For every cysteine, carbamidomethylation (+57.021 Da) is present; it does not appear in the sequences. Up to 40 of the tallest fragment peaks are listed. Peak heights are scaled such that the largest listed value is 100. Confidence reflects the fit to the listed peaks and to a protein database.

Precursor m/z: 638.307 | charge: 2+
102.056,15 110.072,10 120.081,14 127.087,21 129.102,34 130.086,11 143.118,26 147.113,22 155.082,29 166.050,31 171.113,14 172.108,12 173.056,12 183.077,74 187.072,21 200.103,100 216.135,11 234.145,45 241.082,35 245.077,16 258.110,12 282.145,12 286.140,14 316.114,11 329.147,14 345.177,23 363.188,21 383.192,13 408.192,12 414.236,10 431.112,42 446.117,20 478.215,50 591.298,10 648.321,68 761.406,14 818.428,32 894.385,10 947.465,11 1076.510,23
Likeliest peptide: AQEEGIGIDESK 0.99
PTMs: none
Molecular formula: C52H86N14O23
Monoisotopic mass: 1274.5990 Da
Share of listed intensity explained: 72%
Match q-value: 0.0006
Residues the ladder does not order: A1-Q2
Peak labels: 147.11 = y1+, 234.15 = y2+, 363.19 = y3+, 478.22 = y4+, 591.30 = y5+, 648.32 = y6+, 761.41 = y7+, 818.43 = y8+, 947.47 = y9+, 1076.51 = y10+, 200.10 = b2+, 329.15 = b3+, 129.10 = y1-H2O+, 130.09 = y1-NH3+, 216.14 = y2-H2O+, 345.18 = y3-H2O+, 183.08 = b2-NH3+, 172.11 = a2+, 143.12 = int(GI-CO), 171.11 = int(GI), 187.07 = int(EG), 245.08 = int(DE), 258.11 = int(QE), 286.14 = int(GID), 316.11 = int(EEG), 102.06 = imm E

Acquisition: Proteins were proteolysed with trypsin.